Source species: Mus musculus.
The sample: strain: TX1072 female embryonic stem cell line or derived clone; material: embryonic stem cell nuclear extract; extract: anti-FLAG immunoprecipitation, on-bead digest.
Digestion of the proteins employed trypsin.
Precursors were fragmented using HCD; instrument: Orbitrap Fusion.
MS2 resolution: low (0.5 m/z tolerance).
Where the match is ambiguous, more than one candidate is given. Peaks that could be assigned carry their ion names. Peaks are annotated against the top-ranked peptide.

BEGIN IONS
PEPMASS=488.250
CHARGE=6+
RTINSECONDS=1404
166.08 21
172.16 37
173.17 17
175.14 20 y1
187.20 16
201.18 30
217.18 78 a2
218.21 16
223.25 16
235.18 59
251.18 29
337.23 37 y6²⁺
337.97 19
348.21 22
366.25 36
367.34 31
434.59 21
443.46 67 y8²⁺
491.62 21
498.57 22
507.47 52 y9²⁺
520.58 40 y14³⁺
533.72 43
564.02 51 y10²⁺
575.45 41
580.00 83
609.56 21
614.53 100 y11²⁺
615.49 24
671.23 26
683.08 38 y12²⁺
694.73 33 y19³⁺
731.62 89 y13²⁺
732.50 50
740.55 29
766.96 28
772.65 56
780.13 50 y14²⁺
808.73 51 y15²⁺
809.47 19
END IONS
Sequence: MIDLHPHLNTHGPPHTLQPDRASPSR, 0.99
Bond coverage: 11 of 25